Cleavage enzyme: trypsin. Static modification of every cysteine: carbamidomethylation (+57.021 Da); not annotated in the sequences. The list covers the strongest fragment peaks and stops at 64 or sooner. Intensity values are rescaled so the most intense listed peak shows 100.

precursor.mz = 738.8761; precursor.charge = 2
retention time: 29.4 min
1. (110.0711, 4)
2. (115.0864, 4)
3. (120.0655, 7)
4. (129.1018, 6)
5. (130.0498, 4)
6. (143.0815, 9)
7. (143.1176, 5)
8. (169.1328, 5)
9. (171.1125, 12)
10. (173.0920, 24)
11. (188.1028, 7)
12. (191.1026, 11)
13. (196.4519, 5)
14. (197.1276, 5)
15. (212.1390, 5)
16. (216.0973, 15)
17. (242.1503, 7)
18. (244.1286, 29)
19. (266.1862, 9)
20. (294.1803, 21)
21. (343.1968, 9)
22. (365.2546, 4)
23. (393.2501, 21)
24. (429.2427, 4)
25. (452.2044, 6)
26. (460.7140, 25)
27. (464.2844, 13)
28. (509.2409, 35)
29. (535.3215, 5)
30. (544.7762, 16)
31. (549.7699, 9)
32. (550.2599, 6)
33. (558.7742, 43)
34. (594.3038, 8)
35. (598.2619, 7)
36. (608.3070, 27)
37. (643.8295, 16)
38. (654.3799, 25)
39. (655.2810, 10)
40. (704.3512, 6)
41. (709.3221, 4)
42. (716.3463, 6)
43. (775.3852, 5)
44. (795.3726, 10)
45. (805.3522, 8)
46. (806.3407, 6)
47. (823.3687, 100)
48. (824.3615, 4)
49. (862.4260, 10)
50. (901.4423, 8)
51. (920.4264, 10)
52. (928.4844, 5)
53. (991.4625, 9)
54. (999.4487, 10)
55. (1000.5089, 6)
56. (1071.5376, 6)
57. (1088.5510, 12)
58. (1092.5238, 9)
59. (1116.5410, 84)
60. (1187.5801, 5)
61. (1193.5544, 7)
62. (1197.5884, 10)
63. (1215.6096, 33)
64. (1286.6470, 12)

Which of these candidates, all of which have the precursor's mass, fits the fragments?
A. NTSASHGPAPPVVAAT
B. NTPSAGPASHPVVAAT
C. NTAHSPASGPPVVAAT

Answer: A

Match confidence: 0.99
Labelled peaks:
- 823.3687: b9
- 1116.5410: b12
- 558.7742: b12^2
- 509.2409: b11^2
- 1215.6096: b13
- 244.1286: y3-H2O
- 608.3070: b13^2
- 654.3799: y7
- 460.7140: b10^2
- 173.0920: y2-H2O
- 294.1803: internal PPV
- 393.2501: internal PPVV
- 643.8295: b14^2
- 216.0973: b2
- 464.2844: internal PPVVA
- 1286.6470: b14
- 171.1125: internal VA
- 1088.5510: a12
- 191.1026: y2
- 655.2810: b7
- 795.3726: a9
- 920.4264: b10
- 143.0815: internal AA
- 549.7699: b12-H2O^2
- 343.1968: y4-H2O
- 805.3522: b9-H2O
- 598.2619: b6
- 120.0655: y1
- 188.1028: a2
- 242.1503: internal VAA
- 806.3407: b9-NH3
- 452.2044: b10-NH3^2
- 550.2599: b12-NH3^2
- 535.3215: internal PPVVAA
- 169.1328: internal PV-CO
- 143.1176: internal VA-CO
- 197.1276: internal PV
- 115.0864: internal AA-CO
- 110.0711: immonium H